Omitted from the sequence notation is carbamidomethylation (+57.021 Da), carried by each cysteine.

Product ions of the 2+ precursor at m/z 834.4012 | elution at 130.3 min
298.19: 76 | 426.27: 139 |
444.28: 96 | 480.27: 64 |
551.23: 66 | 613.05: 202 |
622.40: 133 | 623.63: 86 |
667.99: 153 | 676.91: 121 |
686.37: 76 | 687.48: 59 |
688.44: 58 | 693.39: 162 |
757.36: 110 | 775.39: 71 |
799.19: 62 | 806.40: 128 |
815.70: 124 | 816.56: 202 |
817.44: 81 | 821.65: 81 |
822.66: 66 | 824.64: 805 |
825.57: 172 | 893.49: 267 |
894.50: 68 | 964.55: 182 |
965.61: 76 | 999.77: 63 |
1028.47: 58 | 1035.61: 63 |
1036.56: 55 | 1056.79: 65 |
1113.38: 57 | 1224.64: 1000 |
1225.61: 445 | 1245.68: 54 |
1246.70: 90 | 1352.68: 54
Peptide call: EWQPYASLAAAAMMK
Estimated confidence: high, 99%
Close rivals: none
Formula: C75H114N18O21S2; Theoretical neutral mass: 1666.7847 Da; Matched intensity: 63%
Annotated peaks:
ion	m/z
b2-H2O	298.19
b3-H2O	426.27
b3	444.28
y4	480.27
y5	551.23
y12(2+)	613.05
y6	622.40
y13-H2O(2+)	667.99
y13(2+)	676.91
b5-H2O	686.37
y7	693.39
b6-H2O	757.36
b6	775.39
y8	806.40
y9	893.49
y9 M+1	894.50
y10	964.55
y10 M+1	965.61
b9-H2O	1028.47
y12	1224.64
y12 M+1	1225.61
y13	1352.68

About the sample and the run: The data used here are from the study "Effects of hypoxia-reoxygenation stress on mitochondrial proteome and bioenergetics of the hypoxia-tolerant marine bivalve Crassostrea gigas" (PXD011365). The sample was prepared from Magallana gigas. Sample details: material: gill mitochondria; extract: phosphoprotein-enriched mitochondrial proteins. Proteins were cut into peptides with trypsin. Fragmentation method: CID. The fragment scans are low resolution (about ±0.5 m/z).